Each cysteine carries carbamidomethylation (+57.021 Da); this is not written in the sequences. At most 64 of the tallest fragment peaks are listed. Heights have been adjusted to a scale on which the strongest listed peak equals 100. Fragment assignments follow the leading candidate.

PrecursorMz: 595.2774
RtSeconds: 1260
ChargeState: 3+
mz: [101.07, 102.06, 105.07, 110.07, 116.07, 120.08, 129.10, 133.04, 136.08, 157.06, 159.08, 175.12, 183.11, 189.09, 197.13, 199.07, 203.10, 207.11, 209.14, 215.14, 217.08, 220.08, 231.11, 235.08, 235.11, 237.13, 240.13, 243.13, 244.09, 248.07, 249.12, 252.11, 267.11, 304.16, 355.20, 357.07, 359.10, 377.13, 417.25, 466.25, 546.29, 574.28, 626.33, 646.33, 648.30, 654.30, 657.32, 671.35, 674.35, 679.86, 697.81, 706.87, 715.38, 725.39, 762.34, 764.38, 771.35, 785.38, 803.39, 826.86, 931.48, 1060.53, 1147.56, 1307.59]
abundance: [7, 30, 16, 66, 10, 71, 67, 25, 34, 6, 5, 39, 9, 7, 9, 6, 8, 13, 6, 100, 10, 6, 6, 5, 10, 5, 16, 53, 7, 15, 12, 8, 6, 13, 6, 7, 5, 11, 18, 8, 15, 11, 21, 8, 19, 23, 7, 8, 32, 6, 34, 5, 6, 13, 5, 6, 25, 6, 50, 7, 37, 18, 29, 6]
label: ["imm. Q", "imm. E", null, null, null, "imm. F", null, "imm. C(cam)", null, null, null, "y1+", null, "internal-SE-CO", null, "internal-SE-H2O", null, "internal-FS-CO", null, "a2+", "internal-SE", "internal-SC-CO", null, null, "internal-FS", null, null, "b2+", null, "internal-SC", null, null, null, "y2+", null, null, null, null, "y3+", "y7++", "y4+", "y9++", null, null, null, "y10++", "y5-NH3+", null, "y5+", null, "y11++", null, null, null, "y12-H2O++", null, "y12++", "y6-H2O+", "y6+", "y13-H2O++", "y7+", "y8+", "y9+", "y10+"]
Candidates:
* LEFSCSEKEQEIER 99%
PTMs: only the fixed ones
Formula: C74H118N20O29S
Error: +0.5 ppm
Bonds covered: 12 of 13
Protein: Voltage-gated hydrogen channel 1 (HVCN1, Q96D96)
Species: Homo sapiens
Neutral mass: 1782.810 Da
Order taken from the database: L1-E2

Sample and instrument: Taxon: Homo sapiens. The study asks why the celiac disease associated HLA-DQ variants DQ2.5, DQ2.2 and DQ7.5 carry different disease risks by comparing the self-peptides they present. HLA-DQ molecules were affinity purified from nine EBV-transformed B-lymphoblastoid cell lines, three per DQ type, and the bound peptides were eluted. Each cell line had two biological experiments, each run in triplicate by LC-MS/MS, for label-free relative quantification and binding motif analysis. Which fragmentation method? HCD.